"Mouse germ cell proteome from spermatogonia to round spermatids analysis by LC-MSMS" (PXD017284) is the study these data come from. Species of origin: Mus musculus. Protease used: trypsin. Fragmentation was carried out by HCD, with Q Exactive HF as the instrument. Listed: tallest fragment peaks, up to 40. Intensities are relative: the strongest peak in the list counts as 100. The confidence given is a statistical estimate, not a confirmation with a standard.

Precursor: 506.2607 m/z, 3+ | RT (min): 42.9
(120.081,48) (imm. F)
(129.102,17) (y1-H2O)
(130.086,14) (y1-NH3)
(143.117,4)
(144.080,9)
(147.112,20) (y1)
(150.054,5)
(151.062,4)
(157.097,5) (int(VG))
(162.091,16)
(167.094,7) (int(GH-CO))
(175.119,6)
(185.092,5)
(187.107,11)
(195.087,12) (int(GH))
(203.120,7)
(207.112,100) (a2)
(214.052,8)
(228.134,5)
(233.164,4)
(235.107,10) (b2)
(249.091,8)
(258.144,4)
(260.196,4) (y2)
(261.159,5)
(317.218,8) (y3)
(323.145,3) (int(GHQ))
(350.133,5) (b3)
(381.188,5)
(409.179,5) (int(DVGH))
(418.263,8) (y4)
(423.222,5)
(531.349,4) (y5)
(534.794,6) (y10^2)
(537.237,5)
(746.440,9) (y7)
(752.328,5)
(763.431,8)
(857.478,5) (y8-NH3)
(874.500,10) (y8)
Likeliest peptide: SFDVGHQSQITGIK
Confidence: 99%
Mods: none
Elemental formula: C66H105N19O22
Calculated mass: 1515.7682 Da
Precursor error: -5.2 ppm
Share of listed intensity explained: 70%
Backbone bonds with an ion: 10 of 13
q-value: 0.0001
Order taken from the database: S1-F2, G5-H6, S8-Q9